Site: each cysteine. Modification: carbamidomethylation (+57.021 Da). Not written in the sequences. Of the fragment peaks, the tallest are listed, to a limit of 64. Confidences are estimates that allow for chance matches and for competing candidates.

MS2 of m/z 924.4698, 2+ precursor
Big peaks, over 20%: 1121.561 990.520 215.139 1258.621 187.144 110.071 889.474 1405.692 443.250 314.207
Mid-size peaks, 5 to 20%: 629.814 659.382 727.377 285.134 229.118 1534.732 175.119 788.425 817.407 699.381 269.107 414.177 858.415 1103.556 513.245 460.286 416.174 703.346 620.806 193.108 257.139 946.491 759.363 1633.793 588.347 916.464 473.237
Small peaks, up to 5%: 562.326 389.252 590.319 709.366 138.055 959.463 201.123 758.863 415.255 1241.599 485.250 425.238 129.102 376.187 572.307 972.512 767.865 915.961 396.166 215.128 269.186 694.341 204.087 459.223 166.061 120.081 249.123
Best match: TIVEFHMTTEAQATIR - confident
Modifications: none
Precursor error: +0.2 ppm
Cleavages seen: 13 of 15
Protein match: BPI fold-containing family B member 1 (BPIFB1, Q8TDL5)
Position in protein: 127-142
Observed mass: 1846.925 Da
Order not shown by the fragments: T1-I2, T14-I15
Fragment ions: {"1121.561": "y10", "990.520": "y9", "215.139": "b2", "1258.621": "y11", "187.144": "a2", "110.071": "immonium H", "889.474": "y8", "1405.692": "y12", "443.250": "b4", "314.207": "b3", "629.814": "y11 2+", "659.382": "y6", "727.377": "b6", "285.134": "int. FH", "229.118": "int. VE", "1534.732": "y13", "175.119": "y1", "788.425": "y7", "817.407": "y14 2+", "699.381": "a6", "269.107": "int. HM", "414.177": "int. EFH", "858.415": "b7", "1103.556": "y10-H2O", "513.245": "int. VEFH", "460.286": "y4", "416.174": "int. FHM", "703.346": "y12 2+", "620.806": "y11-H2O 2+", "257.139": "int. FH-CO", "759.363": "y13-NH3 2+", "1633.793": "y14", "588.347": "y5", "916.464": "precursor-NH3 2+ isotope", "562.326": "a5", "389.252": "y3", "590.319": "b5", "709.366": "b6-H2O", "959.463": "b8", "201.123": "int. VE-CO", "758.863": "y13-H2O 2+", "415.255": "a4", "1241.599": "y11-NH3", "425.238": "b4-H2O", "376.187": "int. VEF", "572.307": "b5-H2O", "972.512": "y9-H2O", "767.865": "y13 2+", "915.961": "precursor-NH3 2+", "396.166": "int. EFH-H2O", "694.341": "y12-H2O 2+", "120.081": "immonium F"}

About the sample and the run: Species sampled: Homo sapiens. Recorded for this sample: material: sputum. The peptides come from proteins digested with trypsin. Instrument for these spectra: Q Exactive HF.